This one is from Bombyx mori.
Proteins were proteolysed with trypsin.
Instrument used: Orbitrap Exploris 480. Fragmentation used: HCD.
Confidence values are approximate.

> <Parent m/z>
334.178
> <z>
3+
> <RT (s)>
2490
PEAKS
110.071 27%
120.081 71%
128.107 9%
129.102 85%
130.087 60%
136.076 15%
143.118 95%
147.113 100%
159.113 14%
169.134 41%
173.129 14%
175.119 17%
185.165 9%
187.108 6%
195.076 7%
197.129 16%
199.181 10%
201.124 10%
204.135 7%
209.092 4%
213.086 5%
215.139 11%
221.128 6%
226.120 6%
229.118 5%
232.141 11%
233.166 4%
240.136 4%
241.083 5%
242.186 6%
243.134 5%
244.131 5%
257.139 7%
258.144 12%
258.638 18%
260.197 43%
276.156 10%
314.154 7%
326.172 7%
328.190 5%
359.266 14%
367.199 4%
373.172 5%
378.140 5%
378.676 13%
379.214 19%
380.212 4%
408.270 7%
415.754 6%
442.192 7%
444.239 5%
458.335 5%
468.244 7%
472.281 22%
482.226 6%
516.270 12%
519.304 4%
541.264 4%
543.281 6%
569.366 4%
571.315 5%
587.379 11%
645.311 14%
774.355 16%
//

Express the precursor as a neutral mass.
The neutral mass is 999.512 Da, from (m/z − 1.00728) × 3.

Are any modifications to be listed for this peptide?
Modifications to report: none.

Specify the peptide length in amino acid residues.
The peptide is 8 residues long.

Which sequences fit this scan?
IIEEHFGR
Probability correct: 99%

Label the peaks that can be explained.
y1 = 175.119, y2 = 232.141, y3 = 379.214, y4 = 516.270, y4++ = 258.638, y5 = 645.311, y6 = 774.355, y5-H2O++ = 314.154, y6-H2O++ = 378.676, a2 = 199.181, imm H = 110.071, imm F = 120.081